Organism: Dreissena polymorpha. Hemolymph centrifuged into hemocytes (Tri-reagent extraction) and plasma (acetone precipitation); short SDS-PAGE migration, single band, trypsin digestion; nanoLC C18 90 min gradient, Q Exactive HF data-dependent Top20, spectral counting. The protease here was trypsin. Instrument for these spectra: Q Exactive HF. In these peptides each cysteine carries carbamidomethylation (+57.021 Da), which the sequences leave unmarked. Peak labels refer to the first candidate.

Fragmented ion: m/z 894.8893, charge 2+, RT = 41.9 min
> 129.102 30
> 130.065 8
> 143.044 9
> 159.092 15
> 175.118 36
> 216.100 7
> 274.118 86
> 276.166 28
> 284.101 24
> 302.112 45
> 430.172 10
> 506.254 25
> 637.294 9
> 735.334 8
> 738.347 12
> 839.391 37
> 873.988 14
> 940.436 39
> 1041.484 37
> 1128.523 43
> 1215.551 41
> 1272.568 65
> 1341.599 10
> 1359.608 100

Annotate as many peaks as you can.
y1 = 175.118 | y2 = 276.166 | y4 = 506.254 | y5 = 637.294 | y6 = 738.347 | y7 = 839.391 | y8 = 940.436 | y9 = 1041.484 | y10 = 1128.523 | y11 = 1215.551 | y12 = 1272.568 | y13 = 1359.608 | b2 = 302.112 | b3 = 430.172 | y13-H2O = 1341.599 | y14-H2O 2+ = 735.334 | b2-H2O = 284.101 | a2 = 274.118 | immonium W = 159.092

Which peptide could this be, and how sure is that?
DWQSGSSTTTTMTETR, 99%

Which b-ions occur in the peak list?
b2 and b3.

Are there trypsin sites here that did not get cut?
No site was missed.

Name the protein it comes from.
MARVEL domain-containing protein (DPMN_070540, A0A9D3Z5A5), residues 135 to 150.

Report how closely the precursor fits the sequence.
By calculation the m/z is 894.8889, which means an error of +0.5 ppm.